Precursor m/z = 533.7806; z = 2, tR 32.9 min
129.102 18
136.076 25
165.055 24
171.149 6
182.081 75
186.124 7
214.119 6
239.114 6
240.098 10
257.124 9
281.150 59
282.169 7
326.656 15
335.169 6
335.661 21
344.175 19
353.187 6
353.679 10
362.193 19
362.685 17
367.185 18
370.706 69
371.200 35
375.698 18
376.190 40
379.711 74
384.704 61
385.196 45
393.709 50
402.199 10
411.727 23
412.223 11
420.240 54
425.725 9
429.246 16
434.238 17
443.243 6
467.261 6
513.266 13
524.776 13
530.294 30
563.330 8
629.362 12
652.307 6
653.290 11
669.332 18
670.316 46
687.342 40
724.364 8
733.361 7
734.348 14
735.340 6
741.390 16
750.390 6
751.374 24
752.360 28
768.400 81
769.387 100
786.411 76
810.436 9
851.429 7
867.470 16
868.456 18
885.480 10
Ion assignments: {"y1 +Y": 182.081, "y2 +V": 281.150, "y7": 810.436, "b2 +QQ": 257.124, "b6": 687.342, "b6^2": 344.175, "b7 +V": 786.411, "b7^2": 393.709, "b8 +V": 885.480, "b8^2": 443.243, "b2-18": 239.114, "b2-17": 240.098, "b6-18": 669.332, "b6-17": 670.316, "b6-18^2": 335.169, "b6-17^2": 335.661, "b7-18": 768.400, "b7-17": 769.387, "b7-18^2": 384.704, "b7-17^2": 385.196, "b8-18": 867.470, "b8-17": 868.456, "b8-18^2": 434.238, "prec-18^2": 524.776, "NV-28 internal": 186.124, "NV internal": 214.119, "STNV internal": 402.199, "imm(Y)": 136.076}
Best candidate: QQKSTNVVY
Confidence: 99%
Modified residues: none | Chemical formula: C46H75N13O16 | Monoisotopic mass: 1065.5455 Da | Precursor error: +1.1 ppm | Matched intensity: 55% | Observed mass: 1065.547 Da | Residues whose order the peaks leave open: K3-N6

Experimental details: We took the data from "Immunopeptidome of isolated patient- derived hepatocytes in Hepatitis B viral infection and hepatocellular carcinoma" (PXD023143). The sample comes from Homo sapiens. The sample: extract: HLA-I bound peptides (immunoprecipitation). Sample preparation did not include digestion with a protease. The fragmentation method was HCD, and the measurements were made on Orbitrap Fusion Lumos.